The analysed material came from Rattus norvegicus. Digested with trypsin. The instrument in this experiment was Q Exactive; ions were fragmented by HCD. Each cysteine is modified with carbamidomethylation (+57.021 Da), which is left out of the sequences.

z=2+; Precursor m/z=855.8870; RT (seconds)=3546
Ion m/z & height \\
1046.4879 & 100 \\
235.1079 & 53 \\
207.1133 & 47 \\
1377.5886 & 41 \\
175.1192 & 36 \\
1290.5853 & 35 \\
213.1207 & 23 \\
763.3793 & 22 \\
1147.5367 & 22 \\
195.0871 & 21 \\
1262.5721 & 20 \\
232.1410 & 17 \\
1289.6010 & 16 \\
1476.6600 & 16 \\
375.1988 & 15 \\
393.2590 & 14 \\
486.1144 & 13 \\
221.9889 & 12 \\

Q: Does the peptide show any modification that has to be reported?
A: No, nothing to report.

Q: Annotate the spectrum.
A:
1046.4879  y9
235.1079  b2
207.1133  a2
1377.5886  y12
175.1192  y1
763.3793  y6
1147.5367  y10
1262.5721  y11
1476.6600  y13
375.1988  y3

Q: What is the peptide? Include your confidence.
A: AYVDDTPADEMKAER, probability 0.99

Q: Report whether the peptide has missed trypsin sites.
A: 1 altogether: after K12.

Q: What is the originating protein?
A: Bifunctional glutamate/proline--tRNA ligase (Eprs1, A0A8I6GJ92), residues 289 to 303 (other genes whose proteins hold it: 1).

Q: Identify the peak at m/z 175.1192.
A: m/z 175.1192 represents y1, namely the last residue (R), charge 1+.

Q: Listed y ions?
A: y1, y3, y6, y9, y10, y11, y12 and y13.